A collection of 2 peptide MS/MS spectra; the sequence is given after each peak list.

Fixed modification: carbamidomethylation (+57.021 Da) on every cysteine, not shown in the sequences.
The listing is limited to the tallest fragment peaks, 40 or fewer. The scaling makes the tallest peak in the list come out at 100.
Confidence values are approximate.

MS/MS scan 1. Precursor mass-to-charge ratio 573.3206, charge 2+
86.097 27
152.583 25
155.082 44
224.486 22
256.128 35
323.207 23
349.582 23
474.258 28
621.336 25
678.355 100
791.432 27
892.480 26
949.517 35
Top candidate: VPGTIGFAT[Formyl]VR
ID confidence: fairly high, 85%
Bond coverage: 6 of 10
Matched peaks: 678.355 -> y6, 155.082 -> int PG, 256.128 -> int PGT, 949.517 -> y9, 474.258 -> y4, 86.097 -> L/I immonium, 791.432 -> y7, 892.480 -> y8, 621.336 -> y5

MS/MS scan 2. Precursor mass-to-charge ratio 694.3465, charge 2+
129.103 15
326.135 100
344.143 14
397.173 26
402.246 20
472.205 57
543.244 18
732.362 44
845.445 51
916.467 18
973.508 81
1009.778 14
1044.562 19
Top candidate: [Formyl]-DVTAGAIQSDINR
ID confidence: fairly high, 90%
Bond coverage: 6 of 12
Matched peaks: 326.135 -> b3-H2O, 973.508 -> y9, 472.205 -> b5, 845.445 -> y7, 732.362 -> y6, 397.173 -> b4-H2O, 402.246 -> y3, 1044.562 -> y10, 543.244 -> b6, 916.467 -> y8, 344.143 -> b3

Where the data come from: Proteins were subjected to digestion with trypsin. Fragmentation mode: HCD.